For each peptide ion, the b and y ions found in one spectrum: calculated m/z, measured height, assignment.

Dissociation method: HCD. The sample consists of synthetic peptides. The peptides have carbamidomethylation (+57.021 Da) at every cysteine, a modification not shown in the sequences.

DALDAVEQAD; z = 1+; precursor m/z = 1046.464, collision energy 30
134.045, 5.0 = y_1
187.071, 21.0 = b_2
205.082, 10.0 = y_2
300.155, 48.0 = b_3
333.140, 13.0 = y_3
415.182, 50.0 = b_4
486.219, 100.0 = b_5
585.288, 41.0 = b_6
714.330, 13.0 = b_7

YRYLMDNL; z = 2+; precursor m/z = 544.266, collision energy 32
132.102, 23.0 = y_1
246.145, 10.0 = y_2
320.172, 15.0 = b_2
421.697, 4.0 = b_6^2
483.235, 16.0 = b_3
596.319, 74.0 = b_4
727.360, 45.0 = b_5
842.387, 100.0 = b_6
956.429, 53.0 = b_7

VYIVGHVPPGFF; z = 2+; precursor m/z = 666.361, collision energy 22
166.086, 68.0 = y_1
263.139, 82.0 = b_2
313.155, 41.0 = y_2
376.223, 37.0 = b_3
433.250, 6.0 = b_8^2
467.229, 30.0 = y_4
475.292, 10.0 = b_4
481.777, 4.0 = b_9^2
510.287, 12.0 = b_10^2
532.313, 1.0 = b_5
535.295, 18.0 = y_10^2
564.282, 100.0 = y_5
583.821, 36.0 = b_11^2
616.827, 4.0 = y_11^2
663.350, 7.0 = y_6
669.372, 15.0 = b_6
768.440, 80.0 = b_7
800.409, 3.0 = y_7
857.430, 39.0 = y_8
865.493, 26.0 = b_8
956.499, 55.0 = y_9
1019.567, 63.0 = b_10
1069.583, 71.0 = y_10
1166.636, 50.0 = b_11
1232.646, 6.0 = y_11

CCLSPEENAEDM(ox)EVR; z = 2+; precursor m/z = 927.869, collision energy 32
175.119, 7.1 = y_1
274.187, 11.9 = y_2
321.069, 100.0 = b_2
403.230, 3.6 = y_3
434.153, 65.5 = b_3
521.185, 23.8 = b_4
550.265, 15.5 = y_4
665.292, 10.7 = y_5
667.780, 10.7 = y_11^2
711.296, 3.6 = y_12^2
794.335, 7.1 = y_6
865.372, 8.3 = y_7
979.415, 14.3 = y_8
1108.458, 11.9 = y_9
1237.500, 7.1 = y_10
1334.553, 100.0 = y_11
1421.585, 36.9 = y_12
1534.669, 10.7 = y_13